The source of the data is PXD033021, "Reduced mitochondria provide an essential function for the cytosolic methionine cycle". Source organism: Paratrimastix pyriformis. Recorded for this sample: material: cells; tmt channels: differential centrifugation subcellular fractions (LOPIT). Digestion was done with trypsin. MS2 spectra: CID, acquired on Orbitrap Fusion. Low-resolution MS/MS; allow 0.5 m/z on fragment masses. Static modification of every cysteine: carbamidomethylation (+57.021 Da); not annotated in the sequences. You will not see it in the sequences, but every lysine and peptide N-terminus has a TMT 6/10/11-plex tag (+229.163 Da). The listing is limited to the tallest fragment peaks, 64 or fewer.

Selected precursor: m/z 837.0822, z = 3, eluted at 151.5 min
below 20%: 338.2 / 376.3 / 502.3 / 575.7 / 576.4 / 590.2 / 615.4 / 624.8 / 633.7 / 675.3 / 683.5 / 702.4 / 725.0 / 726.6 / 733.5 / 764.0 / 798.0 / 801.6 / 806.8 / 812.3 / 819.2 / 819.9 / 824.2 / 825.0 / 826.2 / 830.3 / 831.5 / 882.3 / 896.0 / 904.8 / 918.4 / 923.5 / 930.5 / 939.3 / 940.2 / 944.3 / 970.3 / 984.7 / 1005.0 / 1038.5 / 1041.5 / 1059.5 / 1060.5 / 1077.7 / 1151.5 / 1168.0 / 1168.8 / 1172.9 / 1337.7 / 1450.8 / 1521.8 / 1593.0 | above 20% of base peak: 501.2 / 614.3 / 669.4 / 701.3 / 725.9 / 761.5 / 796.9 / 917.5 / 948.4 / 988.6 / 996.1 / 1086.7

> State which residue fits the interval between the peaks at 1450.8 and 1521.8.
Measured gap 71.0 versus residue mass 71.0: a match to alanine (A).

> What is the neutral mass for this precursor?
2508.225 Da, where the mass equals 3 times (m/z − 1.00728).

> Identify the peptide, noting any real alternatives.
DGSTSFVDLDALAASESLYYR
Confidence in the match: 99%

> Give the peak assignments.
761.5: b13^2+
996.1: b18-18^2+
796.9: b14^2+
669.4: b11^2+
725.9: b12^2+
501.2: y3
1086.7: b19^2+
988.6: y8
917.5: y7
701.3: y5
614.3: y4
948.4: b17^2+
896.0: b16-18^2+
338.2: y2
830.3: y6
1059.5: y9
1168.0: b20^2+
939.3: b17-18^2+
923.5: b7
1337.7: b11
1450.8: b12
502.3: y3 M+1
1005.0: b18^2+
702.4: y5 M+1
1151.5: b9
918.4: y7 M+1
812.3: y6-18
1077.7: b19-18^2+
615.4: y4 M+1
624.8: b10-18^2+
1038.5: b8
1593.0: b14
590.2: b4
1060.5: y9 M+1
1521.8: b13
1041.5: y9-18